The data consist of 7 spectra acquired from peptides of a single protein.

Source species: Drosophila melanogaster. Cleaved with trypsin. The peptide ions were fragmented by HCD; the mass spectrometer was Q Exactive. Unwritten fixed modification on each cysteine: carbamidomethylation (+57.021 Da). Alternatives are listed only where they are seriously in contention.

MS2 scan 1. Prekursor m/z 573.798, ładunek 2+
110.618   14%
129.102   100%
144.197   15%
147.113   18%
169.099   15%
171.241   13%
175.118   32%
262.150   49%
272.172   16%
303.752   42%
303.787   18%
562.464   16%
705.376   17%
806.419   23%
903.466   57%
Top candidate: KDPTANFTPR (very high)
Identified fragments:
175.12,y(1)
272.17,y(2)
705.38,y(6)
806.42,y(7)
903.47,y(8)

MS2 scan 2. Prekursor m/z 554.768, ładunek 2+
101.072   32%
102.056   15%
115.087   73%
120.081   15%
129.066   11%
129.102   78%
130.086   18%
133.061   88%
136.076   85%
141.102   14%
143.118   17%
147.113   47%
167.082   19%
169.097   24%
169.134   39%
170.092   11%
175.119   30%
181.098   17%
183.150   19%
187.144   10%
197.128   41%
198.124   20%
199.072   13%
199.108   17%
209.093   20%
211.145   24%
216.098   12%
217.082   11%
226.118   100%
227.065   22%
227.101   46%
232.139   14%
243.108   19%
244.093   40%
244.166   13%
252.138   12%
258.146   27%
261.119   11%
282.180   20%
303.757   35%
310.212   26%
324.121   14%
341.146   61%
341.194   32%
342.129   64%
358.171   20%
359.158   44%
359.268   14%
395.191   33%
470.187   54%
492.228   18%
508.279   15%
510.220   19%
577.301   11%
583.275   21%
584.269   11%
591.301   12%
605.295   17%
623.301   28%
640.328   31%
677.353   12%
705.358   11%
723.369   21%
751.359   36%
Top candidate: LPAPEDQPQN (very high)
Identified fragments:
133.06,y(1)
261.12,y(2)
358.17,y(3)
211.15,b(2)
282.18,b(3)
508.28,b(5)
623.30,b(6)
751.36,b(7)
243.11,y(2)-H2O
244.09,y(2)-NH3
341.15,y(3)-NH3
605.30,b(6)-H2O
183.15,a(2)
723.37,a(7)
324.12,int(PED-H2O)
342.13,int(PED)
395.19,int(PAPE)
470.19,int(PEDQ)
510.22,int(PAPED)
101.07,Imm-Q
102.06,Imm-E

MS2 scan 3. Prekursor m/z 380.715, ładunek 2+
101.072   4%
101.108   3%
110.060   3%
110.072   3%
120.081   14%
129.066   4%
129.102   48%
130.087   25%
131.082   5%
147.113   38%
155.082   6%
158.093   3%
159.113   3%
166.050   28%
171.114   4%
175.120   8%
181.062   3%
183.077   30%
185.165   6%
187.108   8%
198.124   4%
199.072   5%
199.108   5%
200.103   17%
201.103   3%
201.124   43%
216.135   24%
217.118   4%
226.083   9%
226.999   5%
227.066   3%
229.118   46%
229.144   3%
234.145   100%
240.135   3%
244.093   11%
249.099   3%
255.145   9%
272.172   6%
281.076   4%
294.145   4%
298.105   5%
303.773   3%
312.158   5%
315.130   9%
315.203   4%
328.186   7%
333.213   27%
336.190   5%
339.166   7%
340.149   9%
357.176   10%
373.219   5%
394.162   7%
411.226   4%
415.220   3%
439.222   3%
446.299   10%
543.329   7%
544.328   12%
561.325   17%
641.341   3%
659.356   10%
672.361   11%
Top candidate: AQDLVSK (very high)
Identified fragments:
147.11,y(1)
234.15,y(2)
333.21,y(3)
446.30,y(4)
561.33,y(5)
200.10,b(2)
315.13,b(3)
129.10,y(1)-H2O
130.09,y(1)-NH3
216.14,y(2)-H2O
217.12,y(2)-NH3
315.20,y(3)-H2O
672.36,y(6)-NH3
336.19,y(6)-H2O²⁺
183.08,b(2)-NH3
298.11,b(3)-NH3
159.11,int(VS-CO)
187.11,int(VS)
201.12,int(DL-CO)
229.12,int(DL)
244.09,int(QD)
328.19,int(DLV)
357.18,int(QDL)
415.22,int(DLVS)
101.07,Imm-Q
101.11,Imm-K
201.10,b(2) 13C

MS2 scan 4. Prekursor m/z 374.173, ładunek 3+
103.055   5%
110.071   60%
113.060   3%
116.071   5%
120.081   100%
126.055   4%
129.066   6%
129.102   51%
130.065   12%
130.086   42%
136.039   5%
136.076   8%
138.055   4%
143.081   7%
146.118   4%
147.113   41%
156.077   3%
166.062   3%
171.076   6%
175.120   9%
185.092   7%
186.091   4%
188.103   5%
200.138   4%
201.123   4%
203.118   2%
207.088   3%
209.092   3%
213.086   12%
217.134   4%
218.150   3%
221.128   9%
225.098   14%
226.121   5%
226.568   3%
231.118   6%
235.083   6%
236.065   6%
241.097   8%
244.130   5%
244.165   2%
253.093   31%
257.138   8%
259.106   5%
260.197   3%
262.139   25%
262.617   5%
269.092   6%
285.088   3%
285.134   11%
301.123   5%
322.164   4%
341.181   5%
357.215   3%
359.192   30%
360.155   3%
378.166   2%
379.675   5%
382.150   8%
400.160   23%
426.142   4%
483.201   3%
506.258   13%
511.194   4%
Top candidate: NTFDHFPDK (very high)
Identified fragments:
147.11,y(1)
262.14,y(2)
359.19,y(3)
506.26,y(4)
322.16,y(5)²⁺
379.68,y(6)²⁺
129.10,y(1)-H2O
130.09,y(1)-NH3
244.13,y(2)-H2O
341.18,y(3)-H2O
188.10,a(2)
185.09,int(PD-CO)
213.09,int(PD)
225.10,int(DH-CO)
253.09,int(DH)
257.14,int(HF-CO)
285.13,int(HF)
360.16,int(FPD)
400.16,int(FDH)
110.07,Imm-H
120.08,Imm-F

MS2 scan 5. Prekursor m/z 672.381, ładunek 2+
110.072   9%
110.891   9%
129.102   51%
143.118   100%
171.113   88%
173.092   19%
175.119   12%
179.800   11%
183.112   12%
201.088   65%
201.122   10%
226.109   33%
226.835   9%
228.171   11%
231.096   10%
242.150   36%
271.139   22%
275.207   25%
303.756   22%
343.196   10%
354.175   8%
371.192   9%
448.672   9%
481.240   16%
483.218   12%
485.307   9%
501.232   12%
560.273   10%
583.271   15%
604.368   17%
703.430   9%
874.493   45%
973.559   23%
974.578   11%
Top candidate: GIAEVGNVTEVKK (very high)
Identified fragments:
275.21,y(2)
604.37,y(5)
703.43,y(6)
874.49,y(8)
973.56,y(9)
171.11,b(2)
242.15,b(3)
371.19,b(4)
129.10,y(1)-H2O
485.31,y(4)-H2O
143.12,a(2)
343.20,a(4)
173.09,int(AE-CO)
183.11,int(VT-H2O)
201.09,int(AE)
201.12,int(VT)
228.17,int(VK)
231.10,int(TE)
271.14,int(VGN)

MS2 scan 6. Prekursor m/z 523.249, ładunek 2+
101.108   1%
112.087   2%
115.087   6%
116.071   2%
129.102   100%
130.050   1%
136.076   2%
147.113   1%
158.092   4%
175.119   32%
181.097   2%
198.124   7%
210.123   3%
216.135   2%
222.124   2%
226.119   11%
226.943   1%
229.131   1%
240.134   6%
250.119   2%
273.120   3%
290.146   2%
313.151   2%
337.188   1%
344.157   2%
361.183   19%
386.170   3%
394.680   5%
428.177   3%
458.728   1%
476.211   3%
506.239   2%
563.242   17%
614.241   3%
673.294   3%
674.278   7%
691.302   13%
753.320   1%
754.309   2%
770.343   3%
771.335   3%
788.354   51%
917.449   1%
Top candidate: [+42.0106]-SKPQSDADR (very high)
Identified fragments:
175.12,y(1)
290.15,y(2)
361.18,y(3)
476.21,y(4)
563.24,y(5)
691.30,y(6)
788.35,y(7)
394.68,y(7)²⁺
458.73,y(8)²⁺
130.05,b(1)
158.09,y(1)-NH3
273.12,y(2)-NH3
344.16,y(3)-NH3
673.29,y(6)-H2O
674.28,y(6)-NH3
770.34,y(7)-H2O
386.17,y(7)-NH3²⁺
240.13,b(2)-H2O
337.19,b(3)-H2O
198.12,int(PQ-CO)
226.12,int(PQ)
313.15,int(PQS)
428.18,int(PQSD)
614.24,int(PQSDAD)
101.11,Imm-K
112.09,Imm-R-NH3

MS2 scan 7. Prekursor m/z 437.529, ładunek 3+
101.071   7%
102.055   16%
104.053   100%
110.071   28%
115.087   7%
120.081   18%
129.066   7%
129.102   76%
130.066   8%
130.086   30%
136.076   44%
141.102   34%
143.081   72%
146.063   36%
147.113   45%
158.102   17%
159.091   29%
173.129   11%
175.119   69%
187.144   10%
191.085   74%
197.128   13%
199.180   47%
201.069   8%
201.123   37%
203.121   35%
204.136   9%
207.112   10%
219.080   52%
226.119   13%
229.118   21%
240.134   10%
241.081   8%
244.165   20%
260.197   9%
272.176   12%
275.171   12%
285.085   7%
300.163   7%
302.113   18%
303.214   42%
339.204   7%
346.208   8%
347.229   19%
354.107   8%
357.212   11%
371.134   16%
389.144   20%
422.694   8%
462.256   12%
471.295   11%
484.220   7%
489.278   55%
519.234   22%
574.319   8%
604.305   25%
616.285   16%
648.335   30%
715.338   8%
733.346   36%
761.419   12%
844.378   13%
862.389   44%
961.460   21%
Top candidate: MSMVEEDGEKR (very high)
Identified fragments:
175.12,y(1)
303.21,y(2)
489.28,y(4)
604.31,y(5)
733.35,y(6)
862.39,y(7)
961.46,y(8)
219.08,b(2)
715.34,y(6)-H2O
844.38,y(7)-H2O
422.69,y(7)-H2O²⁺
201.07,b(2)-H2O
191.09,a(2)
102.06,Imm-E
104.05,Imm-M

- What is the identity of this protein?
  Glycogen phosphorylase (Glyp, Q9XTL9).

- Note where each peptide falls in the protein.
  SKPQSDADR (2-10), GIAEVGNVTEVKK (18-30), NTFDHFPDK (325-333), MSMVEEDGEKR (429-439), KDPTANFTPR (593-602), AQDLVSK (784-790), LPAPEDQPQN (835-844).

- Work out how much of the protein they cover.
  69 of 844 residues (8%).